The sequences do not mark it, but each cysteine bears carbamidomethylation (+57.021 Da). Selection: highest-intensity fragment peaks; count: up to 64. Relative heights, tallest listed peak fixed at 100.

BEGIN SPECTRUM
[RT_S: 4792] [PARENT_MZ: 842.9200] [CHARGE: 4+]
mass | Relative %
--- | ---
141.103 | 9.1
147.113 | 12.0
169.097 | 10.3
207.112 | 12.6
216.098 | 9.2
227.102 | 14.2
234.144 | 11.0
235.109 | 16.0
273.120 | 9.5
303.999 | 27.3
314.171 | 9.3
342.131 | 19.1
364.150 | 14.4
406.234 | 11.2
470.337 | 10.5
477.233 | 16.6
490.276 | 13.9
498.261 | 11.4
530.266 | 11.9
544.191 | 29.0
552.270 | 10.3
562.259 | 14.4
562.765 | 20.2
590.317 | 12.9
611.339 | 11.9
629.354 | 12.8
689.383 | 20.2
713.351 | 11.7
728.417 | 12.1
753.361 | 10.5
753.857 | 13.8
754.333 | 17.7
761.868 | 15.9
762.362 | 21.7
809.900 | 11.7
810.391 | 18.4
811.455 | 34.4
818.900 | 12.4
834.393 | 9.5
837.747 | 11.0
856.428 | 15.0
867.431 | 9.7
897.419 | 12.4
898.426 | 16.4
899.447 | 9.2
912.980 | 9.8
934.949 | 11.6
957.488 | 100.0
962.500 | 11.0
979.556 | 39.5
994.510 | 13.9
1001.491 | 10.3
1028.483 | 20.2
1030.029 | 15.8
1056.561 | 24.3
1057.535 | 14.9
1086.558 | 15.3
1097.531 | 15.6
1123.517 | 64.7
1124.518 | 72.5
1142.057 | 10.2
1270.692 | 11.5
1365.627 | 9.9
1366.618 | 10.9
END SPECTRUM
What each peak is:
141.10,a2
147.11,y1
169.10,b2
342.13,int. PED
406.23,y7^2
470.34,y4
490.28,y9^2
544.19,int. PEDSD
552.27,int. PLPED
713.35,y13^2
753.36,b15-18^2
753.86,b15-17^2
761.87,y14^2
762.36,b15^2
809.90,b16-18^2
810.39,b16-17^2
811.46,y7
818.90,b16^2
867.43,b17^2
979.56,y9
1028.48,b10
Peptide call: APSPTPPHQDPPAETLPLPEDSDPAPDEPLIK, probability 90%
Mods: none; Formula: C150H230N36O52; Precursor mass error: +1.5 ppm; Cleavages seen: 11 of 31; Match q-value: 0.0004; Protein match: Actin filament-associated protein 1-like 2 (AFAP1L2, Q17R10); Species: Bos taurus; Measured neutral mass: 3367.651 Da
Likely also present: YAELLVSQGVVNQPEYEEEISK, 3+, precursor 842.09. Ions: y2 234.14, b2 235.11, b3 364.15, b4 477.23, b5 590.32, y7 897.42, y9 1123.52, y11 1365.63

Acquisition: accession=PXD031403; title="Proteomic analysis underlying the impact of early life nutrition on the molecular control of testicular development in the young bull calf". Organism: Bos taurus. Sample conditions: material: testes parenchyma. The peptides result from digestion with trypsin. MS2 spectra: HCD, acquired on Q Exactive.